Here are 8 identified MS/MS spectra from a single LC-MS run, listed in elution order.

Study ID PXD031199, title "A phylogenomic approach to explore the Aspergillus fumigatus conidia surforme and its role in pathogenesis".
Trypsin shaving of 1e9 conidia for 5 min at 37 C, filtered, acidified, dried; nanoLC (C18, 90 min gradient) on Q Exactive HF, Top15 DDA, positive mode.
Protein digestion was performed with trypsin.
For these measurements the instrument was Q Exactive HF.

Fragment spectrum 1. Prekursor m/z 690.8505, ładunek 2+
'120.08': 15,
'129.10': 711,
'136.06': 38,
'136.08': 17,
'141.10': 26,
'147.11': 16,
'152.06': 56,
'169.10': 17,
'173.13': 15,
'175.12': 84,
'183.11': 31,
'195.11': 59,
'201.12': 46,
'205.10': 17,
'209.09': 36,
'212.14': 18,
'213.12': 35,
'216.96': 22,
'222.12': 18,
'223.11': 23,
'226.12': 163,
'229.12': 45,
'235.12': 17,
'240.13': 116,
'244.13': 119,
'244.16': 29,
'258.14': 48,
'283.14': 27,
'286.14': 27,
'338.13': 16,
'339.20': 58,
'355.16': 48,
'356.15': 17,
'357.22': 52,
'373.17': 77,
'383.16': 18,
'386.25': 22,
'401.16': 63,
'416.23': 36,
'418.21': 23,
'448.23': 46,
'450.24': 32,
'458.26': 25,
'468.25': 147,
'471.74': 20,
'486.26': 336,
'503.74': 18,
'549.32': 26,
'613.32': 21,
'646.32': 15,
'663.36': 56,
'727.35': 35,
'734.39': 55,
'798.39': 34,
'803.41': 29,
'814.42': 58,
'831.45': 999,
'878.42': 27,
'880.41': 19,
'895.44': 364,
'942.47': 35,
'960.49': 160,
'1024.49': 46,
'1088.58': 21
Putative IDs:
1. LDKEPANYKM(ox)R: 0.99
Fragment annotation:
'120.08': 15 = unknown,
'129.10': 711 = unknown,
'136.06': 38 = unknown,
'136.08': 17 = immonium Y,
'141.10': 26 = unknown,
'147.11': 16 = unknown,
'152.06': 56 = unknown,
'169.10': 17 = unknown,
'173.13': 15 = unknown,
'175.12': 84 = y1,
'183.11': 31 = unknown,
'195.11': 59 = unknown,
'201.12': 46 = a2,
'205.10': 17 = unknown,
'209.09': 36 = unknown,
'212.14': 18 = unknown,
'213.12': 35 = unknown,
'216.96': 22 = unknown,
'222.12': 18 = unknown,
'223.11': 23 = unknown,
'226.12': 163 = unknown,
'229.12': 45 = b2,
'235.12': 17 = unknown,
'240.13': 116 = unknown,
'244.13': 119 = unknown,
'244.16': 29 = unknown,
'258.14': 48 = unknown,
'283.14': 27 = PAN internal,
'286.14': 27 = unknown,
'338.13': 16 = unknown,
'339.20': 58 = b3-H2O,
'355.16': 48 = DKE-H2O internal,
'356.15': 17 = unknown,
'357.22': 52 = b3,
'373.17': 77 = DKE internal,
'383.16': 18 = unknown,
'386.25': 22 = y3-CH4SO,
'401.16': 63 = unknown,
'416.23': 36 = y7-CH4SO^2,
'418.21': 23 = unknown,
'448.23': 46 = y7^2,
'450.24': 32 = unknown,
'458.26': 25 = a4,
'468.25': 147 = b4-H2O,
'471.74': 20 = unknown,
'486.26': 336 = b4,
'503.74': 18 = y8-H2O^2,
'549.32': 26 = y4-CH4SO,
'613.32': 21 = y4,
'646.32': 15 = unknown,
'663.36': 56 = y5-CH4SO,
'727.35': 35 = y5,
'734.39': 55 = y6-CH4SO,
'798.39': 34 = y6,
'803.41': 29 = unknown,
'814.42': 58 = unknown,
'831.45': 999 = y7-CH4SO,
'878.42': 27 = y7-NH3,
'880.41': 19 = unknown,
'895.44': 364 = y7,
'942.47': 35 = unknown,
'960.49': 160 = y8-CH4SO,
'1024.49': 46 = y8,
'1088.58': 21 = y9-CH4SO

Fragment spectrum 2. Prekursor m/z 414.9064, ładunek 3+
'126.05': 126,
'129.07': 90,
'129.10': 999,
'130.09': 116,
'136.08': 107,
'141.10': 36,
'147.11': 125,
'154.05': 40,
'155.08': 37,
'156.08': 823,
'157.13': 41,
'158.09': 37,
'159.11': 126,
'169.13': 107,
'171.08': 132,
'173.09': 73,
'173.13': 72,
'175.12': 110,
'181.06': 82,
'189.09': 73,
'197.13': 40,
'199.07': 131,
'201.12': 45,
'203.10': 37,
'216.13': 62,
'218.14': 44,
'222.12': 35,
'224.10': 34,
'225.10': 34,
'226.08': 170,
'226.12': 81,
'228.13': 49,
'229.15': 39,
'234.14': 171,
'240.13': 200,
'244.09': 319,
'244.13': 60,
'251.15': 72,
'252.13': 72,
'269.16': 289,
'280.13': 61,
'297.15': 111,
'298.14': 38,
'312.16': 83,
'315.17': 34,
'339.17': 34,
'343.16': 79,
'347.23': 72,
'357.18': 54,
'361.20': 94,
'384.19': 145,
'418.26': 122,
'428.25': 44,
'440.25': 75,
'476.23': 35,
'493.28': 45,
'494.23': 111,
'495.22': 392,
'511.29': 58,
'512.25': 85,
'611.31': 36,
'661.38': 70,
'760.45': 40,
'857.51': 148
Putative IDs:
1. GAEKPVDKALSK: 0.90
Fragment annotation:
'126.05': 126 = unknown,
'129.07': 90 = b2,
'129.10': 999 = y1-H2O,
'130.09': 116 = y1-NH3,
'136.08': 107 = unknown,
'141.10': 36 = unknown,
'147.11': 125 = y1,
'154.05': 40 = unknown,
'155.08': 37 = unknown,
'156.08': 823 = unknown,
'157.13': 41 = unknown,
'158.09': 37 = unknown,
'159.11': 126 = unknown,
'169.13': 107 = unknown,
'171.08': 132 = unknown,
'173.09': 73 = unknown,
'173.13': 72 = unknown,
'175.12': 110 = unknown,
'181.06': 82 = unknown,
'189.09': 73 = unknown,
'197.13': 40 = unknown,
'199.07': 131 = unknown,
'201.12': 45 = y4-NH3^2,
'203.10': 37 = unknown,
'216.13': 62 = y2-H2O,
'218.14': 44 = unknown,
'222.12': 35 = unknown,
'224.10': 34 = unknown,
'225.10': 34 = unknown,
'226.08': 170 = unknown,
'226.12': 81 = unknown,
'228.13': 49 = unknown,
'229.15': 39 = unknown,
'234.14': 171 = y2,
'240.13': 200 = unknown,
'244.09': 319 = unknown,
'244.13': 60 = unknown,
'251.15': 72 = unknown,
'252.13': 72 = unknown,
'269.16': 289 = unknown,
'280.13': 61 = unknown,
'297.15': 111 = unknown,
'298.14': 38 = unknown,
'312.16': 83 = unknown,
'315.17': 34 = unknown,
'339.17': 34 = unknown,
'343.16': 79 = unknown,
'347.23': 72 = y3,
'357.18': 54 = unknown,
'361.20': 94 = unknown,
'384.19': 145 = unknown,
'418.26': 122 = y4,
'428.25': 44 = unknown,
'440.25': 75 = unknown,
'476.23': 35 = unknown,
'493.28': 45 = unknown,
'494.23': 111 = unknown,
'495.22': 392 = unknown,
'511.29': 58 = unknown,
'512.25': 85 = unknown,
'611.31': 36 = unknown,
'661.38': 70 = y6,
'760.45': 40 = y7,
'857.51': 148 = y8

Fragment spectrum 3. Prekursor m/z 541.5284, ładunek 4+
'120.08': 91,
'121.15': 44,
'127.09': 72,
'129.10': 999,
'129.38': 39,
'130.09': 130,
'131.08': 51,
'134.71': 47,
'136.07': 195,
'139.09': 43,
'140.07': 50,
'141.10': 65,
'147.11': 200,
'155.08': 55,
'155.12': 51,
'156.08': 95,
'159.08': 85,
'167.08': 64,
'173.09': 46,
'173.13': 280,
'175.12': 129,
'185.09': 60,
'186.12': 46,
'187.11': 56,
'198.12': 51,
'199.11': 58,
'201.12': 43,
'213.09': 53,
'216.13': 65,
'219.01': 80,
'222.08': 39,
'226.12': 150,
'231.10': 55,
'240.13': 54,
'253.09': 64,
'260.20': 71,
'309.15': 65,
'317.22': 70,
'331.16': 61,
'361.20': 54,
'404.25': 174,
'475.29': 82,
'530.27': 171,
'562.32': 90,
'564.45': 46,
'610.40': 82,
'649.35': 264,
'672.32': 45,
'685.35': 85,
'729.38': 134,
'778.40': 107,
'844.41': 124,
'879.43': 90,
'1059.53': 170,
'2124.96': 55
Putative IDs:
1. SKDKRDITDPQTESSASGLK: 0.99
Fragment annotation:
'120.08': 91 = unknown,
'121.15': 44 = unknown,
'127.09': 72 = unknown,
'129.10': 999 = y1-H2O,
'129.38': 39 = unknown,
'130.09': 130 = y1-NH3,
'131.08': 51 = unknown,
'134.71': 47 = unknown,
'136.07': 195 = unknown,
'139.09': 43 = unknown,
'140.07': 50 = unknown,
'141.10': 65 = unknown,
'147.11': 200 = y1,
'155.08': 55 = unknown,
'155.12': 51 = unknown,
'156.08': 95 = unknown,
'159.08': 85 = unknown,
'167.08': 64 = unknown,
'173.09': 46 = unknown,
'173.13': 280 = unknown,
'175.12': 129 = unknown,
'185.09': 60 = unknown,
'186.12': 46 = unknown,
'187.11': 56 = unknown,
'198.12': 51 = b2-H2O,
'199.11': 58 = b2-NH3,
'201.12': 43 = unknown,
'213.09': 53 = unknown,
'216.13': 65 = b2,
'219.01': 80 = unknown,
'222.08': 39 = unknown,
'226.12': 150 = unknown,
'231.10': 55 = unknown,
'240.13': 54 = unknown,
'253.09': 64 = unknown,
'260.20': 71 = y2,
'309.15': 65 = unknown,
'317.22': 70 = y3,
'331.16': 61 = b3,
'361.20': 54 = unknown,
'404.25': 174 = y4,
'475.29': 82 = y5,
'530.27': 171 = b9^2,
'562.32': 90 = y6,
'564.45': 46 = unknown,
'610.40': 82 = unknown,
'649.35': 264 = y7,
'672.32': 45 = unknown,
'685.35': 85 = unknown,
'729.38': 134 = unknown,
'778.40': 107 = y8,
'844.41': 124 = y16-NH3^2,
'879.43': 90 = y9,
'1059.53': 170 = b9,
'2124.96': 55 = unknown

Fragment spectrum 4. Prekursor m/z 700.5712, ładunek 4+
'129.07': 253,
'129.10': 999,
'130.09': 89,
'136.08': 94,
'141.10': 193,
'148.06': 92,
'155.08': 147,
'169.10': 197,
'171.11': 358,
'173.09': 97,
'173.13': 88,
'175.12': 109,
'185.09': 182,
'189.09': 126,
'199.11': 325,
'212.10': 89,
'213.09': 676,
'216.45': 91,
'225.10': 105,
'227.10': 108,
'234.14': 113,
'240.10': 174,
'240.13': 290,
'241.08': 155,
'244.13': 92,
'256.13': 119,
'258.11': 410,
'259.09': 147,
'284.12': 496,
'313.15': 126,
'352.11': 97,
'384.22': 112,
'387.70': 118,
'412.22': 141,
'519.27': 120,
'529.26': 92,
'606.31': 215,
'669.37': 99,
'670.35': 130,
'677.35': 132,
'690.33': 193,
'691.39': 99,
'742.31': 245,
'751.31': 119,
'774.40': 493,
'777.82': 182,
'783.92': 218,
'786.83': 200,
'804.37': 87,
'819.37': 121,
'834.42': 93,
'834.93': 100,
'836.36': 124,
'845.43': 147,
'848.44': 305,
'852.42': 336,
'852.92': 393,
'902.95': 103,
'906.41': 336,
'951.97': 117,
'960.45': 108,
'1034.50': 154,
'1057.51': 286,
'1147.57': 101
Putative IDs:
1. STSSAAGHYHM(ox)GPGGSAVAPDAPASGVEKS: 0.90
Fragment annotation:
'129.07': 253 = unknown,
'129.10': 999 = unknown,
'130.09': 89 = unknown,
'136.08': 94 = immonium Y,
'141.10': 193 = unknown,
'148.06': 92 = unknown,
'155.08': 147 = unknown,
'169.10': 197 = unknown,
'171.11': 358 = unknown,
'173.09': 97 = y3-H2O^2,
'173.13': 88 = unknown,
'175.12': 109 = unknown,
'185.09': 182 = unknown,
'189.09': 126 = b2,
'199.11': 325 = unknown,
'212.10': 89 = GPG internal,
'213.09': 676 = unknown,
'216.45': 91 = unknown,
'225.10': 105 = unknown,
'227.10': 108 = unknown,
'234.14': 113 = y2,
'240.10': 174 = unknown,
'240.13': 290 = APA internal,
'241.08': 155 = unknown,
'244.13': 92 = SGV internal,
'256.13': 119 = PAS internal,
'258.11': 410 = b3-H2O,
'259.09': 147 = unknown,
'284.12': 496 = APD internal,
'313.15': 126 = PASG internal,
'352.11': 97 = unknown,
'384.22': 112 = unknown,
'387.70': 118 = y8^2,
'412.22': 141 = PASGV internal,
'519.27': 120 = y5,
'529.26': 92 = y11^2,
'606.31': 215 = y6,
'669.37': 99 = unknown,
'670.35': 130 = unknown,
'677.35': 132 = y7,
'690.33': 193 = unknown,
'691.39': 99 = unknown,
'742.31': 245 = b16-H2O^2,
'751.31': 119 = b16^2,
'774.40': 493 = y8,
'777.82': 182 = b17-H2O^2,
'783.92': 218 = unknown,
'786.83': 200 = b17^2,
'804.37': 87 = unknown,
'819.37': 121 = unknown,
'834.42': 93 = unknown,
'834.93': 100 = unknown,
'836.36': 124 = b18^2,
'845.43': 147 = y9,
'848.44': 305 = unknown,
'852.42': 336 = unknown,
'852.92': 393 = unknown,
'902.95': 103 = unknown,
'906.41': 336 = unknown,
'951.97': 117 = unknown,
'960.45': 108 = y10,
'1034.50': 154 = unknown,
'1057.51': 286 = y11,
'1147.57': 101 = unknown
Probable co-eluting peptide: AGAPTPESDKLKSEGNAAMAR, 3+, precursor 701.02. Ions: b2 129.07, y1 175.12, y7 690.33, y8 819.37, y9 906.41, y10 1034.50

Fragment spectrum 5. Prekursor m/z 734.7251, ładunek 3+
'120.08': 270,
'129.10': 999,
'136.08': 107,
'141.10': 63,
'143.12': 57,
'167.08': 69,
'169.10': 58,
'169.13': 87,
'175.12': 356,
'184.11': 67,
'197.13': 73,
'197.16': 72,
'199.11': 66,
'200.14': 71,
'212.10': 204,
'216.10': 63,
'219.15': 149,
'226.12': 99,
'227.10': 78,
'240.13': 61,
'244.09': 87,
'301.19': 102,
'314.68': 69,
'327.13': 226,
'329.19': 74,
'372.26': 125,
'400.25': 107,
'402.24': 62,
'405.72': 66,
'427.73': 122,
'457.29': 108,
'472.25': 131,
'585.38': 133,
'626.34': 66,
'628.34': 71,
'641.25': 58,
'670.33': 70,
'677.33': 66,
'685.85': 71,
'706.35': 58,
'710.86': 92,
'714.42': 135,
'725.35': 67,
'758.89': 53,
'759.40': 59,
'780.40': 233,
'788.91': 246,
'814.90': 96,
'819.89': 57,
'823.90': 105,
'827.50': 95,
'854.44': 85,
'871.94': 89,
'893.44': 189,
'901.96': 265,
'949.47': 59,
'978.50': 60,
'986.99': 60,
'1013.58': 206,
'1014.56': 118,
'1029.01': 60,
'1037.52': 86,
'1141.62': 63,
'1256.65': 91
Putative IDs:
1. KTGLPEPPTRAAEPERPAER: 0.90
Fragment annotation:
'120.08': 270 = unknown,
'129.10': 999 = unknown,
'136.08': 107 = unknown,
'141.10': 63 = unknown,
'143.12': 57 = unknown,
'167.08': 69 = unknown,
'169.10': 58 = unknown,
'169.13': 87 = unknown,
'175.12': 356 = y1,
'184.11': 67 = unknown,
'197.13': 73 = unknown,
'197.16': 72 = unknown,
'199.11': 66 = unknown,
'200.14': 71 = unknown,
'212.10': 204 = unknown,
'216.10': 63 = unknown,
'219.15': 149 = unknown,
'226.12': 99 = unknown,
'227.10': 78 = unknown,
'240.13': 61 = unknown,
'244.09': 87 = unknown,
'301.19': 102 = unknown,
'314.68': 69 = y5^2,
'327.13': 226 = unknown,
'329.19': 74 = TRA internal,
'372.26': 125 = a4,
'400.25': 107 = b4,
'402.24': 62 = unknown,
'405.72': 66 = unknown,
'427.73': 122 = y7^2,
'457.29': 108 = unknown,
'472.25': 131 = y4,
'585.38': 133 = unknown,
'626.34': 66 = b6,
'628.34': 71 = y5,
'641.25': 58 = unknown,
'670.33': 70 = unknown,
'677.33': 66 = unknown,
'685.85': 71 = unknown,
'706.35': 58 = unknown,
'710.86': 92 = unknown,
'714.42': 135 = unknown,
'725.35': 67 = unknown,
'758.89': 53 = unknown,
'759.40': 59 = unknown,
'780.40': 233 = y14-NH3^2,
'788.91': 246 = y14^2,
'814.90': 96 = unknown,
'819.89': 57 = unknown,
'823.90': 105 = unknown,
'827.50': 95 = unknown,
'854.44': 85 = y7,
'871.94': 89 = unknown,
'893.44': 189 = y16-NH3^2,
'901.96': 265 = y16^2,
'949.47': 59 = unknown,
'978.50': 60 = y18-NH3^2,
'986.99': 60 = y18^2,
'1013.58': 206 = unknown,
'1014.56': 118 = unknown,
'1029.01': 60 = y19-NH3^2,
'1037.52': 86 = y19^2,
'1141.62': 63 = unknown,
'1256.65': 91 = unknown

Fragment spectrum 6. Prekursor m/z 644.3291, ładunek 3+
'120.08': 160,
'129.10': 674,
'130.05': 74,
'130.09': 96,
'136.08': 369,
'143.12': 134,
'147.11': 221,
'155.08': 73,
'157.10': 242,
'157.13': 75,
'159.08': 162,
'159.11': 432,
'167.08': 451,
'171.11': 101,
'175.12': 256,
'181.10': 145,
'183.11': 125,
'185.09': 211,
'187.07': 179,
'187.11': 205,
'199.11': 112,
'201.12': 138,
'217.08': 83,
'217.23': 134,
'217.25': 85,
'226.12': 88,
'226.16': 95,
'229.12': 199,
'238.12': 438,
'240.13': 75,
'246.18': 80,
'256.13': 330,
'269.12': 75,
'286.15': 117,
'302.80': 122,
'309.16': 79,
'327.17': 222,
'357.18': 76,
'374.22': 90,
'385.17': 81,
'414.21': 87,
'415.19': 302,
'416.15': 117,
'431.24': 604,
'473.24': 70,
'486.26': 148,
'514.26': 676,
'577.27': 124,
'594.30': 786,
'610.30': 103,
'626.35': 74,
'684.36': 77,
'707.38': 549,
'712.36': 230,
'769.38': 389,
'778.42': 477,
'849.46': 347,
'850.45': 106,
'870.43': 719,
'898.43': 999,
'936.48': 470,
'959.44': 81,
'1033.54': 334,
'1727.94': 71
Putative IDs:
1. REEVPTGEPSAALYGAQR: 0.90
Fragment annotation:
'120.08': 160 = unknown,
'129.10': 674 = unknown,
'130.05': 74 = unknown,
'130.09': 96 = unknown,
'136.08': 369 = immonium Y,
'143.12': 134 = unknown,
'147.11': 221 = unknown,
'155.08': 73 = unknown,
'157.10': 242 = PS-CO internal,
'157.13': 75 = unknown,
'159.08': 162 = TG internal,
'159.11': 432 = unknown,
'167.08': 451 = PS-H2O internal,
'171.11': 101 = PT-CO internal,
'175.12': 256 = y1,
'181.10': 145 = PT-H2O internal,
'183.11': 125 = unknown,
'185.09': 211 = PS internal,
'187.07': 179 = GE internal,
'187.11': 205 = unknown,
'199.11': 112 = PT internal,
'201.12': 138 = EV-CO internal,
'217.08': 83 = unknown,
'217.23': 134 = unknown,
'217.25': 85 = unknown,
'226.12': 88 = unknown,
'226.16': 95 = unknown,
'229.12': 199 = EV internal,
'238.12': 438 = PTG-H2O internal,
'240.13': 75 = unknown,
'246.18': 80 = unknown,
'256.13': 330 = PTG internal,
'269.12': 75 = b2-NH3,
'286.15': 117 = b2,
'302.80': 122 = unknown,
'309.16': 79 = unknown,
'327.17': 222 = PSAA internal,
'357.18': 76 = unknown,
'374.22': 90 = y3,
'385.17': 81 = PTGE internal,
'414.21': 87 = y4-NH3,
'415.19': 302 = b3,
'416.15': 117 = unknown,
'431.24': 604 = y4,
'473.24': 70 = unknown,
'486.26': 148 = a4,
'514.26': 676 = b4,
'577.27': 124 = b11^2,
'594.30': 786 = y5,
'610.30': 103 = y12^2,
'626.35': 74 = unknown,
'684.36': 77 = a6,
'707.38': 549 = y6,
'712.36': 230 = b6,
'769.38': 389 = b7,
'778.42': 477 = y7,
'849.46': 347 = y8,
'850.45': 106 = unknown,
'870.43': 719 = a8,
'898.43': 999 = b8,
'936.48': 470 = y9,
'959.44': 81 = unknown,
'1033.54': 334 = y10,
'1727.94': 71 = unknown

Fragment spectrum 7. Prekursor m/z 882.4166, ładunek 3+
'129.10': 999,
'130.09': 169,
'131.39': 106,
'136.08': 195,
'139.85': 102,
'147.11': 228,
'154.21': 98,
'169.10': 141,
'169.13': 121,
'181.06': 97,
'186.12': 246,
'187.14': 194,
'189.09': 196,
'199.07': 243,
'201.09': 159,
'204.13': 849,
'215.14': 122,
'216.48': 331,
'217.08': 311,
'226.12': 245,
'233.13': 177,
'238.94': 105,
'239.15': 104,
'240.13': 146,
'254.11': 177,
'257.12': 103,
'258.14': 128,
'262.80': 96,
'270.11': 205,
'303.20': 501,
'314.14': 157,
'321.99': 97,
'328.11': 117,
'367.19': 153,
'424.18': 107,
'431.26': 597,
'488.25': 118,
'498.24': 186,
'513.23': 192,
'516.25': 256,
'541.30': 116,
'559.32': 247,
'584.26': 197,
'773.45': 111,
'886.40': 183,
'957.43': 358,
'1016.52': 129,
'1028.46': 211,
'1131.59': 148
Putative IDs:
1. MPSSLPDTGAAAESEANENTLQGAVGK: 0.90
Fragment annotation:
'129.10': 999 = y1-H2O,
'130.09': 169 = y1-NH3,
'131.39': 106 = unknown,
'136.08': 195 = unknown,
'139.85': 102 = unknown,
'147.11': 228 = y1,
'154.21': 98 = unknown,
'169.10': 141 = unknown,
'169.13': 121 = unknown,
'181.06': 97 = unknown,
'186.12': 246 = y2-H2O,
'187.14': 194 = unknown,
'189.09': 196 = unknown,
'199.07': 243 = unknown,
'201.09': 159 = unknown,
'204.13': 849 = y2,
'215.14': 122 = unknown,
'216.48': 331 = unknown,
'217.08': 311 = unknown,
'226.12': 245 = unknown,
'233.13': 177 = unknown,
'238.94': 105 = unknown,
'239.15': 104 = unknown,
'240.13': 146 = unknown,
'254.11': 177 = unknown,
'257.12': 103 = QGA internal,
'258.14': 128 = unknown,
'262.80': 96 = unknown,
'270.11': 205 = unknown,
'303.20': 501 = y3,
'314.14': 157 = PDT internal,
'321.99': 97 = unknown,
'328.11': 117 = unknown,
'367.19': 153 = unknown,
'424.18': 107 = unknown,
'431.26': 597 = y5,
'488.25': 118 = unknown,
'498.24': 186 = b5-H2O,
'513.23': 192 = PDTGAA internal,
'516.25': 256 = b5,
'541.30': 116 = unknown,
'559.32': 247 = y6,
'584.26': 197 = unknown,
'773.45': 111 = y8,
'886.40': 183 = b9,
'957.43': 358 = b10,
'1016.52': 129 = y10,
'1028.46': 211 = b11,
'1131.59': 148 = unknown

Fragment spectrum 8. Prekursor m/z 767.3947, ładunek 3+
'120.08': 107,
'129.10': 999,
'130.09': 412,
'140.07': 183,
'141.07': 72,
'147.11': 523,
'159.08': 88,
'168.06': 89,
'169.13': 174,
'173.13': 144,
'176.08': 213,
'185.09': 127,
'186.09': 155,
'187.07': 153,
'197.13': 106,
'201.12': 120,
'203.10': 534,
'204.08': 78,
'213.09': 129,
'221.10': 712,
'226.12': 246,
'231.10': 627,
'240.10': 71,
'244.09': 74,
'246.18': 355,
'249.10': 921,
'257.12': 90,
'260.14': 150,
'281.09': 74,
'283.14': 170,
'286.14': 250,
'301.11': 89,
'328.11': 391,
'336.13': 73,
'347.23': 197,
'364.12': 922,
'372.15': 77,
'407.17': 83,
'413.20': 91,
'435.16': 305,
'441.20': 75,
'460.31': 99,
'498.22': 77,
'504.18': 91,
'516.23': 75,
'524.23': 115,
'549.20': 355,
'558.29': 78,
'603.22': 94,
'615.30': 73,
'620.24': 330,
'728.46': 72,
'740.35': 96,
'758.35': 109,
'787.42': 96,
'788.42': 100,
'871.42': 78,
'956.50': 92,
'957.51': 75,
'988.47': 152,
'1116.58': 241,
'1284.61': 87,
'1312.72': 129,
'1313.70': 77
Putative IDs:
1. TEVDAVMKNPVSGEDQQLIVK: 0.90
Fragment annotation:
'120.08': 107 = unknown,
'129.10': 999 = y1-H2O,
'130.09': 412 = y1-NH3,
'140.07': 183 = unknown,
'141.07': 72 = unknown,
'147.11': 523 = y1,
'159.08': 88 = unknown,
'168.06': 89 = unknown,
'169.13': 174 = unknown,
'173.13': 144 = unknown,
'176.08': 213 = unknown,
'185.09': 127 = unknown,
'186.09': 155 = unknown,
'187.07': 153 = unknown,
'197.13': 106 = unknown,
'201.12': 120 = unknown,
'203.10': 534 = a2,
'204.08': 78 = unknown,
'213.09': 129 = b2-H2O,
'221.10': 712 = unknown,
'226.12': 246 = unknown,
'231.10': 627 = b2,
'240.10': 71 = unknown,
'244.09': 74 = unknown,
'246.18': 355 = y2,
'249.10': 921 = unknown,
'257.12': 90 = unknown,
'260.14': 150 = unknown,
'281.09': 74 = unknown,
'283.14': 170 = unknown,
'286.14': 250 = VDA internal,
'301.11': 89 = unknown,
'328.11': 391 = unknown,
'336.13': 73 = unknown,
'347.23': 197 = unknown,
'364.12': 922 = unknown,
'372.15': 77 = DQQ internal,
'407.17': 83 = unknown,
'413.20': 91 = unknown,
'435.16': 305 = unknown,
'441.20': 75 = unknown,
'460.31': 99 = unknown,
'498.22': 77 = b5-H2O,
'504.18': 91 = unknown,
'516.23': 75 = b5,
'524.23': 115 = unknown,
'549.20': 355 = unknown,
'558.29': 78 = unknown,
'603.22': 94 = unknown,
'615.30': 73 = b6,
'620.24': 330 = unknown,
'728.46': 72 = y6,
'740.35': 96 = unknown,
'758.35': 109 = unknown,
'787.42': 96 = unknown,
'788.42': 100 = unknown,
'871.42': 78 = unknown,
'956.50': 92 = unknown,
'957.51': 75 = unknown,
'988.47': 152 = b9,
'1116.58': 241 = y10,
'1284.61': 87 = unknown,
'1312.72': 129 = y12,
'1313.70': 77 = unknown